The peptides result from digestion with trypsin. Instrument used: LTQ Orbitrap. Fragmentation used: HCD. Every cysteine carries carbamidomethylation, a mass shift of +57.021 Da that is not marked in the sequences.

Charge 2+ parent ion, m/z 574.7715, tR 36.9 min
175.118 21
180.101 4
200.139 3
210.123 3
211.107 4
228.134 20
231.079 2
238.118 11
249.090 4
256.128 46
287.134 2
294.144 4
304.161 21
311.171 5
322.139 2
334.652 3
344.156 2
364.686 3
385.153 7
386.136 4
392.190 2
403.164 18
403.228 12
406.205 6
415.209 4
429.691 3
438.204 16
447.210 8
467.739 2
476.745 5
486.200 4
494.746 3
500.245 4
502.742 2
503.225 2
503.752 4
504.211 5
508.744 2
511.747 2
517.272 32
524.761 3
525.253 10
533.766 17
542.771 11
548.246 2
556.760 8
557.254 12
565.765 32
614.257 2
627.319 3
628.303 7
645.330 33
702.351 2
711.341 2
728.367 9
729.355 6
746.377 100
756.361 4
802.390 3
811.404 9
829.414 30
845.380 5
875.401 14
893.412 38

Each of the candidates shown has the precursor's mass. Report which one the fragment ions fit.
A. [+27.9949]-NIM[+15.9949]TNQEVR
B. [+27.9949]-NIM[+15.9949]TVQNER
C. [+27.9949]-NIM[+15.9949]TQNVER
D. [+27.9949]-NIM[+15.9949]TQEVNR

C
The counts of b and y ions that match are 10 for A, 11 for B, 13 for C and 10 for D.

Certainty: probable, 90%
Annotation:
ion	m/z
y1	175.118
a2	228.134
internal M[+15.9949]T-H2O	231.079
b2-H2O	238.118
internal M[+15.9949]T	249.090
b2	256.128
y2-NH3	287.134
y2	304.161
internal TQN	344.156
y6-H2O++	364.686
b3-H2O	385.153
b3-NH3	386.136
b3	403.164
y3	403.228
y7-CH4SO++	415.209
y7-H2O++	438.204
y7++	447.210
b4-H2O	486.200
y8-H2O++	494.746
y4-NH3	500.245
y8++	503.752
b4	504.211
y4	517.272
p-CH4SO++	542.771
p-H2O++	565.765
b5-H2O	614.257
y5-H2O	627.319
y5-NH3	628.303
y5	645.330
y6-H2O	728.367
y6-NH3	729.355
y6	746.377
y7-CH4SO	829.414
b7	845.380
y7-H2O	875.401
y7	893.412